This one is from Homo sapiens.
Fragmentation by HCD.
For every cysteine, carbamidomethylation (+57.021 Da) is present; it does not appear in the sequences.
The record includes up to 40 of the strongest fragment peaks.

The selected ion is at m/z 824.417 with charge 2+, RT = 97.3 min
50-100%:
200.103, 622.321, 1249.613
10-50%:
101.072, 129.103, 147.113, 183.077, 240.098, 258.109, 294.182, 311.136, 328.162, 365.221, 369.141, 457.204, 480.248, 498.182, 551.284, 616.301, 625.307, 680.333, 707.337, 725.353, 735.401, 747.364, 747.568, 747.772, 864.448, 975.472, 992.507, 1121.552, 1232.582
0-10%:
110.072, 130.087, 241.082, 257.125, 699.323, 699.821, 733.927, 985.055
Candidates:
1) AKAQQEQELAADAFK	0.90
Modifications: none | Monoisotopic mass: 1646.8264 Da | Explained intensity: 79% | Backbone bonds with an ion: 11 of 14 | Taxon: Homo sapiens | Measured neutral mass: 1646.819 Da | Order not shown by the fragments: A1-Q4
Peak identities: {"101.072": "Q immonium", "129.103": "y1-H2O", "130.087": "y1-NH3", "147.113": "y1", "200.103": "internal AQ", "240.098": "internal QE-H2O", "257.125": "internal QQ", "258.109": "internal QE", "294.182": "y2", "328.162": "internal AQQ", "365.221": "y3", "457.204": "internal AQQE", "480.248": "y4", "551.284": "y5", "616.301": "y11-H2O^2+", "622.321": "y6", "625.307": "y11^2+", "680.333": "y12-H2O^2+", "735.401": "y7", "864.448": "y8", "975.472": "y9-NH3", "992.507": "y9", "1121.552": "y10", "1232.582": "y11-NH3", "1249.613": "y11"}